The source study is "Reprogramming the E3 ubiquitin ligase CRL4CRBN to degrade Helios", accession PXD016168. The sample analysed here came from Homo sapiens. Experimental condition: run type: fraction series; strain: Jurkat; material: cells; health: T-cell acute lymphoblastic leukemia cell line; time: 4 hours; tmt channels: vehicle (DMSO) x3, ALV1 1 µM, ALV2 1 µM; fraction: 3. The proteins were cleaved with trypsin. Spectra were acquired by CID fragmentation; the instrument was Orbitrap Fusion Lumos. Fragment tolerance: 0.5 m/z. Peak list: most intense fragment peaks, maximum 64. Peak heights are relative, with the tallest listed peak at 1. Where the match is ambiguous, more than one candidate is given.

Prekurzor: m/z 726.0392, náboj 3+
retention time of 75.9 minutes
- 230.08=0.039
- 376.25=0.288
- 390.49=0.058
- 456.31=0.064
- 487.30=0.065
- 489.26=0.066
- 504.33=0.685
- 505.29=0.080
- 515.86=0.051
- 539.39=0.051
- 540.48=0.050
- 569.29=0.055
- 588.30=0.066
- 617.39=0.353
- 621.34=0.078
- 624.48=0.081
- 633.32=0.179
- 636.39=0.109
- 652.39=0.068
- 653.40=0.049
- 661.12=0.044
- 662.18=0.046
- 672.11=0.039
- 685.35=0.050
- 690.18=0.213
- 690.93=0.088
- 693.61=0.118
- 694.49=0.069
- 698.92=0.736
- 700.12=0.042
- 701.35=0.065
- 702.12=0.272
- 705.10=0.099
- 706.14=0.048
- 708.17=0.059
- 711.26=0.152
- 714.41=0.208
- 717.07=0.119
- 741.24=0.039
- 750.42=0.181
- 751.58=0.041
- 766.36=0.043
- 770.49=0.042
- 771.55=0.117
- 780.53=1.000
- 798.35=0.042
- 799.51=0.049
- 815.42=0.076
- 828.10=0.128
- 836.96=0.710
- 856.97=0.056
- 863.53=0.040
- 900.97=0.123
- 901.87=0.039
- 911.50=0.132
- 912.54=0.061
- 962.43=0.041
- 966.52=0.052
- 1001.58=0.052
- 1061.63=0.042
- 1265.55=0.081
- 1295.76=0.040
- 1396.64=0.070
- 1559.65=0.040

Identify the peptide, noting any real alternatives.
(+229.16)-EYVESENGQMYIQK(+229.16) 99%

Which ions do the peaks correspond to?
780.53 [y4 or b11^2+]; 698.92 [b10^2+]; 836.96 [b12^2+]; 504.33 [y2]; 617.39 [y3]; 376.25 [y1]; 750.42 [b4]; 633.32 [b9^2+]; 911.50 [y5]; 828.10 [y12^2+ or b12-H2O^2+]; 771.55 [b11-H2O^2+]; 705.10 [y10-H2O^2+]; 1265.55 [b9]; 624.48 [b9-H2O^2+]; 505.29 [y2 13C]; 621.34 [b3]; 1396.64 [b10]; 487.30 [y2-NH3]; 456.31 [y5^2+]; 912.54 [y5 13C]; 569.29 [b8^2+]; 966.52 [b6]; 751.58 [b4 13C]; 1559.65 [b11]

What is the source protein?
Protein kinase C theta type (PRKCQ, Q04759), residues 35 to 48.

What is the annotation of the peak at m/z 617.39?
Peak at m/z 617.39, assigned y3: the last 3 residues (IQK), charge 1+.

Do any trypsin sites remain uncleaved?
No missed cleavages.

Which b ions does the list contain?
b3, b4, b6, b8, b9, b10, b11 and b12.